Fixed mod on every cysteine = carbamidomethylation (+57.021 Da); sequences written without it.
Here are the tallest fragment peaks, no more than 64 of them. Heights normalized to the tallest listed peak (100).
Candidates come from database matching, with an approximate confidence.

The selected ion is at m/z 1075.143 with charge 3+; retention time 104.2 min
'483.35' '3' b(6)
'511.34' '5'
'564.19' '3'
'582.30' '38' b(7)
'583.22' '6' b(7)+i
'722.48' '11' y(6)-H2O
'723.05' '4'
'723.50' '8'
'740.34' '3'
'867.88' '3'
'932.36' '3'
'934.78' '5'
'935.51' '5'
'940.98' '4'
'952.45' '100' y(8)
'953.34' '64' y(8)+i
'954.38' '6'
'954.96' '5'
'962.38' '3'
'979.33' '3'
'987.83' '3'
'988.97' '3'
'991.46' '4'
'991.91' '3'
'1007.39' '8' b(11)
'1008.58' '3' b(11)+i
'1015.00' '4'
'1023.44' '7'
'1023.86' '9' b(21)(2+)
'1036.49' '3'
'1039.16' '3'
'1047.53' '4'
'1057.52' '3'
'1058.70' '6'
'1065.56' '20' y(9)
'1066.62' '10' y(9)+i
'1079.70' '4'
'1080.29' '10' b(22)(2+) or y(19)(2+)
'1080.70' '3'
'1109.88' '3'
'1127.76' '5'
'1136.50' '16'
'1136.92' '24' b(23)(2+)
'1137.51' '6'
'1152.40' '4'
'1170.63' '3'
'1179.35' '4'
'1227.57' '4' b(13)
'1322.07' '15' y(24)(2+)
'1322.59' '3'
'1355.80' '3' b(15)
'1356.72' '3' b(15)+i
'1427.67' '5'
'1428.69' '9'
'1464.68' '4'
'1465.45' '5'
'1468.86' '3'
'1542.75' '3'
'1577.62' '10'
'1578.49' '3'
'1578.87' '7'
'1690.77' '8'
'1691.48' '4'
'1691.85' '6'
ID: APGDAAVPNTLGYGANDCDDALIPDYVNGCK (prob. 90%)
Elemental formula: C136H207N37O50S2 | Monoisotopic mass: 3222.4234 Da | Backbone bonds with an ion: 8 of 30 | Protein: GST C-terminal domain-containing protein (AB1Y20_000198, A0AB34K7T5) | Location: 128-158 | Organism: Prymnesium parvum | Order taken from the database: A1-A6, P8-L11, G12-Y13, G14-A15, N16-A21, P24-K31

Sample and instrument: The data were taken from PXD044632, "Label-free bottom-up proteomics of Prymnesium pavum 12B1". Sample origin: Prymnesium parvum. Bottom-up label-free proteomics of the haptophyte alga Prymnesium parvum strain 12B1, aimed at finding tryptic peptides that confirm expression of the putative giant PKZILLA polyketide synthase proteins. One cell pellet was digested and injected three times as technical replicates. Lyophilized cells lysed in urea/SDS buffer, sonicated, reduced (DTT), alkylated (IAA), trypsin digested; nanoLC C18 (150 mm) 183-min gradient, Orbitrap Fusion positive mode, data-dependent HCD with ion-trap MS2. Experimental condition: strain: 12B1; material: lyophilized cell pellet; extract: tryptic peptides (urea/SDS lysate). The protein sample was treated with trypsin for digestion. Fragmentation by CID; spectra measured on Orbitrap Fusion. Fragment masses are of low resolution, good to about 0.5 m/z.